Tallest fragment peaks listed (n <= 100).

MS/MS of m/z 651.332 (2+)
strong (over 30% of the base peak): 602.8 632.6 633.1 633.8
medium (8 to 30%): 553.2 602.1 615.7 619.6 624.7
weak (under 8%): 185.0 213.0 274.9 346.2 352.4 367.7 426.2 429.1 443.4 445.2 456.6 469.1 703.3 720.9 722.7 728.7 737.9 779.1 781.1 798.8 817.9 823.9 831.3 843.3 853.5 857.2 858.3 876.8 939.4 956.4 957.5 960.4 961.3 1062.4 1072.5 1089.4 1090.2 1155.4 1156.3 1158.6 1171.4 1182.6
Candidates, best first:
1. VLEEQEEVAQK, 90%
Modifications: none | Molecular formula: C55H92N14O22 | Theoretical neutral mass: 1300.6511 Da | Matched intensity: 17% | Backbone bonds with an ion: 8 of 10 | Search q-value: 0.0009 | Source protein: Metallothionein expression activator (ACE2, P21192) | Location: 229-239 | Species: Saccharomyces cerevisiae | Precursor neutral mass: 1300.649 Da | Residues the ladder does not order: A9-Q10
Interpreted peaks:
602.1 y10^2
346.2 y3
703.3 y6
1089.4 y9
1155.4 b10
445.2 y4
960.4 y8
956.4 b8
831.3 y7
1072.5 y9-NH3
961.3 y8+i
1156.3 b10+i
957.5 b8+i

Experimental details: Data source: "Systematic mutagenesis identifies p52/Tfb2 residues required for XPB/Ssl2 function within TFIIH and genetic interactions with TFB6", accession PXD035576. Biological source: Saccharomyces cerevisiae. Experimental condition: material: Rad3-protein A immunoprecipitate (TFIIH) from whole-cell extract; medium: CSM minus leucine; extract: IgG pull-down, TEV elution, trypsin digest. Digestion enzyme: trypsin. Instrument used: Orbitrap Eclipse. Fragment tolerance: 0.5 m/z.